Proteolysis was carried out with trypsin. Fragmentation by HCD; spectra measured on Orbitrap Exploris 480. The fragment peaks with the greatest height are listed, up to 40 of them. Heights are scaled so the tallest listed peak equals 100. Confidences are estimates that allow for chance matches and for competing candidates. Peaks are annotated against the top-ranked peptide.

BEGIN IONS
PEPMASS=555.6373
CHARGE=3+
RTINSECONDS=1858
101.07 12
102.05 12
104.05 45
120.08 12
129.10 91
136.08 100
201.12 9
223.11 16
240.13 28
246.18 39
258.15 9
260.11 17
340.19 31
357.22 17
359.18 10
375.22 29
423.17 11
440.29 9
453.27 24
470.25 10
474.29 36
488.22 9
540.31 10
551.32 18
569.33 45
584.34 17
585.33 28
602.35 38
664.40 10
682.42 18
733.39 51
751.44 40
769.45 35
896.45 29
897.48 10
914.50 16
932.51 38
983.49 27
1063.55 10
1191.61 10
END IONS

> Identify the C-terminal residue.
Valine [V].

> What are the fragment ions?
- y2 +KV, 246.18
- y3 +E, 375.22
- y4 +V, 474.29
- y5 +Q, 602.35
- y6 +M, 733.39
- y7 +Y, 896.45
- y8 +S, 983.49
- b4, 440.29
- b5 +E, 569.33
- b6 +L, 682.42
- b7 +S, 769.45
- b8 +Y, 932.51
- b9 +M, 1063.55
- b10 +Q, 1191.61
- y5-H2O, 584.34
- y5-NH3, 585.33
- b5-H2O, 551.32
- b6-H2O, 664.40
- b7-H2O, 751.44
- b8-H2O, 914.50
- internal-LS, 201.12
- internal-EK-H2O, 240.13
- internal-EK, 258.15
- internal-MQ, 260.11
- internal-PLE, 340.19
- internal-MQV, 359.18
- internal-YMQ, 423.17
- internal-PLEL, 453.27
- internal-MQVE, 488.22
- imm Q, 101.07
- imm E, 102.05
- imm M, 104.05
- imm Y, 136.08

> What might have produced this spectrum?
KTPLELSYMQVEKV
Estimated probability: 0.99

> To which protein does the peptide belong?
Transcription termination/antitermination protein NusG (nusG, F0RA35, Cellulophaga lytica), residues 170 to 183.